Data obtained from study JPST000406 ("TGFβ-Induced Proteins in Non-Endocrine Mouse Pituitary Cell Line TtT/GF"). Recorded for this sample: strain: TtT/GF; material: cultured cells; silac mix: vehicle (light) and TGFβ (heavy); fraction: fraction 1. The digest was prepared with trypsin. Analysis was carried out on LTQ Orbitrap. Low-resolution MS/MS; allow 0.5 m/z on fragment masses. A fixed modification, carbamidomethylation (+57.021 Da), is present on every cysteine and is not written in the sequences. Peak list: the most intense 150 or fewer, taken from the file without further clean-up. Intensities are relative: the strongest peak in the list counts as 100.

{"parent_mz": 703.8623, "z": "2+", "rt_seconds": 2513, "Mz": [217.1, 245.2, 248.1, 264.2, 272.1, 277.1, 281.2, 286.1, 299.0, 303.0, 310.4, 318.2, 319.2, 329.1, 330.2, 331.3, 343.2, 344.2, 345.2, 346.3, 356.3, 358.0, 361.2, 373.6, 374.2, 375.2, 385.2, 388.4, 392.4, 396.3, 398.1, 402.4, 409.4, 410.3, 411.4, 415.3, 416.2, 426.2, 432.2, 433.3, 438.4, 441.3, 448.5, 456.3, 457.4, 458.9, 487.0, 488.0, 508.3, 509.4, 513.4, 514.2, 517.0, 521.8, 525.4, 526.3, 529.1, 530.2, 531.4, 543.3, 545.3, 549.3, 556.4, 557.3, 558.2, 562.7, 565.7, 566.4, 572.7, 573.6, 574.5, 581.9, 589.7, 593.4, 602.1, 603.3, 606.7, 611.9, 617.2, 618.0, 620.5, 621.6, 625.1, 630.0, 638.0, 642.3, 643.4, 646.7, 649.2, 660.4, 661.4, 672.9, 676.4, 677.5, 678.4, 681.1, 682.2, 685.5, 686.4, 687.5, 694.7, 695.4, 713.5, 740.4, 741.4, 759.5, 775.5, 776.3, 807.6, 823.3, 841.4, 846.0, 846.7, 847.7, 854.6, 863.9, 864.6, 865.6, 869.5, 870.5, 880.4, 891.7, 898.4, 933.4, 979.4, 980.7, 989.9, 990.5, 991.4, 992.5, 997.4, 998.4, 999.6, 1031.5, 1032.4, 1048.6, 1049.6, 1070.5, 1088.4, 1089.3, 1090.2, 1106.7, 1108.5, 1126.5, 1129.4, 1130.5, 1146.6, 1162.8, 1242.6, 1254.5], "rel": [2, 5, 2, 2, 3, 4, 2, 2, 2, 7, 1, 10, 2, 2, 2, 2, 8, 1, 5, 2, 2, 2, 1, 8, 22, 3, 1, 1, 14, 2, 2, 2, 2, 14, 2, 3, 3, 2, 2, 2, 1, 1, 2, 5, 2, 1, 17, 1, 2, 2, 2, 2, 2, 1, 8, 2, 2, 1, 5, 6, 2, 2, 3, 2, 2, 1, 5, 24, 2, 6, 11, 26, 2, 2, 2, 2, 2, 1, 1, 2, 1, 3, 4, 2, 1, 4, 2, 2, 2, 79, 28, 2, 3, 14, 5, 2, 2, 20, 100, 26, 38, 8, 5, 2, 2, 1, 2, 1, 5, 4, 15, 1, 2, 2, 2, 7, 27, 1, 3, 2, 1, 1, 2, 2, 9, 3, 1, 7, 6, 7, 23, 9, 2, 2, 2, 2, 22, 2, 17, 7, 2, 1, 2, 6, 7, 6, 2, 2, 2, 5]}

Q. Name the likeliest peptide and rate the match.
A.
1) DELGQGLQGVEQK(+6.02): very strong

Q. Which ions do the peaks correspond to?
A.
m/z 245.2: b(2)
m/z 281.2: y(2)
m/z 410.3: y(3)
m/z 411.4: y(3) iso1
m/z 415.3: b(4)
m/z 509.4: y(4)
m/z 525.4: y(10)^2 or b(5)-H2O
m/z 543.3: b(5)
m/z 566.4: y(5)
m/z 581.9: y(11)^2
m/z 676.4: y(6)-H2O
m/z 694.7: parent-H2O^2
m/z 713.5: b(7)
m/z 807.6: y(7)
m/z 841.4: b(8)
m/z 864.6: y(8)
m/z 865.6: y(8) iso1
m/z 898.4: b(9)
m/z 992.5: y(9)
m/z 997.4: b(10)
m/z 998.4: b(10) iso1
m/z 1049.6: y(10)
m/z 1126.5: b(11)
m/z 1162.8: y(11)